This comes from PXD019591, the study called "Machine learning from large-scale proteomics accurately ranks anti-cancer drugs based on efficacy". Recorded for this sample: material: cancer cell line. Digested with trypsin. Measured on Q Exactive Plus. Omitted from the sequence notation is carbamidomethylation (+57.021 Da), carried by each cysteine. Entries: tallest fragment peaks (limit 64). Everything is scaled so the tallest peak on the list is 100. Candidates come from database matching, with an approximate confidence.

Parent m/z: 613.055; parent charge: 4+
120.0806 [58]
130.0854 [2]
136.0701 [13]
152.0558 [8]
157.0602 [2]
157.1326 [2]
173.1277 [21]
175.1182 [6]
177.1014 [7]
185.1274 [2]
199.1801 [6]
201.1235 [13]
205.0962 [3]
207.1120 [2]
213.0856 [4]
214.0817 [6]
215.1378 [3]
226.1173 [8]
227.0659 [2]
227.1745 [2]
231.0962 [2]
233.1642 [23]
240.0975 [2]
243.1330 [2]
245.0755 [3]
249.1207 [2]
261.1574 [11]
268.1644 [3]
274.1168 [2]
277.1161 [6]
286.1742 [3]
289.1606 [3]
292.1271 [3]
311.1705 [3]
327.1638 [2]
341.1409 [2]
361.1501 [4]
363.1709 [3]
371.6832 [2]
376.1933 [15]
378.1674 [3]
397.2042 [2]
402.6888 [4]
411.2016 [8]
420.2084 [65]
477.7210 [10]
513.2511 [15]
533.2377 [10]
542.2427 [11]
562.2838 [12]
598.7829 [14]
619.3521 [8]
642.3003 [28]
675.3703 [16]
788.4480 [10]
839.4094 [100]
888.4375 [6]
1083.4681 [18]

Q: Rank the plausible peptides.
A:
1. LFETALLSSGFSLEDPQTHSNR: 99%

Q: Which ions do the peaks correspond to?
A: y7 839.4094 | y7++ 420.2084 | immonium F 120.0806 | y11++ 642.3003 | a2 233.1642 | internal LS-CO 173.1277 | y9 1083.4681 | b6 675.3703 | y4 513.2511 | y3 376.1933 | y10++ 598.7829 | internal LS 201.1235 | b5 562.2838 | y9++ 542.2427 | b2 261.1574 | y8++ 477.7210 | y9-H2O++ 533.2377 | b7 788.4480 | internal PQ 226.1173 | y7-H2O++ 411.2016 | internal GF-CO 177.1014 | internal LL-CO 199.1801 | y1 175.1182 | internal FE 277.1161 | internal DP 213.0856 | internal FET 378.1674 | internal SGF 292.1271 | internal LE-CO 215.1378 | internal TAL 286.1742 | y2 289.1606 | internal TAL-H2O 268.1644 | internal GF 205.0962 | y6-NH3++ 363.1709 | internal ED 245.0755 | internal SGF-H2O 274.1168 | internal AL-CO 157.1326 | internal ET 231.0962 | internal PQT 327.1638 | internal FE-CO 249.1207 | y6++ 371.6832 | internal LE 243.1330 | internal LL 227.1745 | internal ED-H2O 227.0659 | internal AL 185.1274